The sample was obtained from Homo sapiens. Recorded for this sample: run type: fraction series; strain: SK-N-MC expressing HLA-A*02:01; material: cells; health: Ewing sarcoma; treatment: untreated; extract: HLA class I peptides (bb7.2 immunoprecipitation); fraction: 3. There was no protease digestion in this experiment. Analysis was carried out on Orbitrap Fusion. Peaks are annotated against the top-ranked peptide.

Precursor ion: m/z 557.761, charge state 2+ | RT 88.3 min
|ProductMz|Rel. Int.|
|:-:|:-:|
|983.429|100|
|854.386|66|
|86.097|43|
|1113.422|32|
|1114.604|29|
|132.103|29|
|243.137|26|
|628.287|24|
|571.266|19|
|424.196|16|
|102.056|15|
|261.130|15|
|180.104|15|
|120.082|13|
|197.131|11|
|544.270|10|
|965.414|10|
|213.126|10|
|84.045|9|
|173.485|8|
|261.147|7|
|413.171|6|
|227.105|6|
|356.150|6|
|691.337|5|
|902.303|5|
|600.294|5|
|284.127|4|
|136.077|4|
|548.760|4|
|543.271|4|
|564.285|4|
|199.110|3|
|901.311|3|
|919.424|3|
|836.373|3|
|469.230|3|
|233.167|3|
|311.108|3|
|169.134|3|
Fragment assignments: Imm-E-H2O at 84.05, Imm-L/I at 86.10, Imm-E at 102.06, Imm-F at 120.08, y(1) at 132.10, Imm-Y at 136.08, b(2)-CH4SO at 197.13, PE-CO internal at 199.11, PE internal at 227.11, y(2)-H2O at 243.14, b(2) at 261.13, y(2) at 261.15, GPE internal at 284.13, M[Oxidation]Y internal at 311.11, PEE internal at 356.15, GPEE internal at 413.17, b(3) at 424.20, y(4)-H2O at 469.23, a(4) at 543.27, y(5) at 544.27, precursor-H2O++ at 548.76, b(5)-CH4SO at 564.29, b(4) at 571.27, a(5) at 600.29, b(5) at 628.29, y(6) at 691.34, b(7)-H2O at 836.37, b(7) at 854.39, b(8)-H2O at 965.41, b(8) at 983.43
Best candidate: LM[Oxidation]YFGPEEL
Reliability: almost certain
Modified residues: oxidation on M2
Chemical formula: C52H75N9O16S
Backbone bonds with an ion: 6 of 8
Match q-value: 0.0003
Taxon: Homo sapiens